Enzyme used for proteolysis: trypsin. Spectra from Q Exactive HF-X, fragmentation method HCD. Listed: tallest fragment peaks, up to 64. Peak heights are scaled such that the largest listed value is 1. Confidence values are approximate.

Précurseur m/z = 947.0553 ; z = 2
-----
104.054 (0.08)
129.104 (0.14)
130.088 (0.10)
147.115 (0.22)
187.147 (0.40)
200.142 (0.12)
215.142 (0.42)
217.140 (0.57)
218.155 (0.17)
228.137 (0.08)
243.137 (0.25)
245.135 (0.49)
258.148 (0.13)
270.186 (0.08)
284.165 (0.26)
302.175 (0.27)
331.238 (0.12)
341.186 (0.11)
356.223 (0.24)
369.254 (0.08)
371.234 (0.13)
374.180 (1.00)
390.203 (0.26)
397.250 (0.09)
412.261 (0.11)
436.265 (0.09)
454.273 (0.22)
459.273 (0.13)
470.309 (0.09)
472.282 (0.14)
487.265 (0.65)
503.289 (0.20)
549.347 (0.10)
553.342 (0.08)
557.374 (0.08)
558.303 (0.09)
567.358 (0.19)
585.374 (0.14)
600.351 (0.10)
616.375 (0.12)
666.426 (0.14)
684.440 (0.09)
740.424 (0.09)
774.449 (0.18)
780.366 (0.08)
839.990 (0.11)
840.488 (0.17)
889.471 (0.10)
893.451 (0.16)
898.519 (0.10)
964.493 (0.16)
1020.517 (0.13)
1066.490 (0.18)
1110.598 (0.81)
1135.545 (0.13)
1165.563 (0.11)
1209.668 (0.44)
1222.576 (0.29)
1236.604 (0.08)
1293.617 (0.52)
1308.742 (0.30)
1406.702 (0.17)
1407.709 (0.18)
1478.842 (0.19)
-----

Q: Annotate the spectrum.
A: 147.115 y1, 218.155 y2, 331.238 y3, 898.519 y7, 1110.598 y9, 1209.668 y10, 1308.742 y11, 1478.842 y13, 839.990 y15 2+, 215.142 b2, 302.175 b3, 472.282 b5, 585.374 b6, 684.440 b7, 129.104 y1-H2O, 130.088 y1-NH3, 200.142 y2-H2O, 284.165 b3-H2O, 397.250 b4-H2O, 454.273 b5-H2O, 567.358 b6-H2O, 666.426 b7-H2O, 553.342 b11-H2O 2+, 187.147 a2, 557.374 a6, 258.148 internal-SLG, 270.186 internal-GLV, 341.186 internal-PDK, 369.254 internal-GLVV, 371.234 internal-LSLG, 780.366 internal-PDKFYE, 840.488 y15 2+ isotope

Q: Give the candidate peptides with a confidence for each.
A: TLSLGLVVPDKFYELAK
Assignment confidence: 99%
Likely interfering peptide: MIELIASDMDGTLLNEK, charge 2, m/z 946.99; its peaks: 245.135 b2, 374.180 b3, 390.203 y3, 487.265 b4, 503.289 y4, 600.351 b5, 616.375 y5, 774.449 y7, 889.471 y8, 1020.517 y9, 1135.545 y10, 1222.576 y11, 1293.617 y12, 1406.702 y13